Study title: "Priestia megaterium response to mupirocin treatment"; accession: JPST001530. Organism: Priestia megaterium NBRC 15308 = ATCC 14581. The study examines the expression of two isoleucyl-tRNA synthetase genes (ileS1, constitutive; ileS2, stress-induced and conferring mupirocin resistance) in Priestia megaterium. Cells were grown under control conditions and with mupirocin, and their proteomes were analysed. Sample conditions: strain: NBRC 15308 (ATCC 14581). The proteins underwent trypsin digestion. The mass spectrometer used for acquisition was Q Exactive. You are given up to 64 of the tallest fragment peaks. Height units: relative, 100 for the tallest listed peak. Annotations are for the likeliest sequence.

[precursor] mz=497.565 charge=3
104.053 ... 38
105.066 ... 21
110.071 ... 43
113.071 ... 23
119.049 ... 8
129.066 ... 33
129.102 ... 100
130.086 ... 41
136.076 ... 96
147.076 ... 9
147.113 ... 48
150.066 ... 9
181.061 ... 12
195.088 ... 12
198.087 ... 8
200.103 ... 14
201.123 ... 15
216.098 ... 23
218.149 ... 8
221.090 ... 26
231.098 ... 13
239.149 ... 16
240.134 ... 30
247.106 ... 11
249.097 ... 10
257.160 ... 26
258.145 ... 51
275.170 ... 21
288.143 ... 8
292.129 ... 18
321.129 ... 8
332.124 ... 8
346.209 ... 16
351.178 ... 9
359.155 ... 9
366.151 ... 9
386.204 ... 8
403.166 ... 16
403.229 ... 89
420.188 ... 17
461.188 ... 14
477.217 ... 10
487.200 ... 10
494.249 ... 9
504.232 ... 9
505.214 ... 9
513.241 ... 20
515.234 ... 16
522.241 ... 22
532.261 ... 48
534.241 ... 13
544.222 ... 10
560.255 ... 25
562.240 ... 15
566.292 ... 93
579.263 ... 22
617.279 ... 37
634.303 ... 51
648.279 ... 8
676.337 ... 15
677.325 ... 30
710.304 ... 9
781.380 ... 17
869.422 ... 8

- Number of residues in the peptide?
  Length: 15 residues.

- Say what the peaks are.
  147.11 y1 | 275.17 y2 | 346.21 y3 | 403.23 y4 | 566.29 y5 | 781.38 y7 | 366.15 b4 | 522.24 b6 | 579.26 b7 | 710.30 b8 | 129.10 y1-H2O | 130.09 y1-NH3 | 257.16 y2-H2O | 258.15 y2-NH3 | 386.20 y4-NH3 | 677.33 y6-NH3 | 504.23 b6-H2O | 505.21 b6-NH3 | 562.24 b7-NH3 | 494.25 a6 | 129.07 GA internal | 195.09 GH internal | 198.09 SQ-H2O internal | 200.10 AQ internal | 216.10 SQ internal | 221.09 YG internal | 292.13 QY internal | 351.18 GHGV internal | 420.19 QYGA internal | 104.05 Imm-M | 110.07 Imm-H | 136.08 Imm-Y

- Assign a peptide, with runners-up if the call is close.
  GNGHGVGMSQYGAQK
Match confidence: near certain, 99%
Other candidates: -

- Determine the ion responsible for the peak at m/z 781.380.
  That peak, m/z 781.380, is y7: the last 7 residues (SQYGAQK), charge 1+.

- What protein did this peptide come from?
  Amidase enhancer domain protein (lytB, A0A0B6AHN6), residues 387 to 401.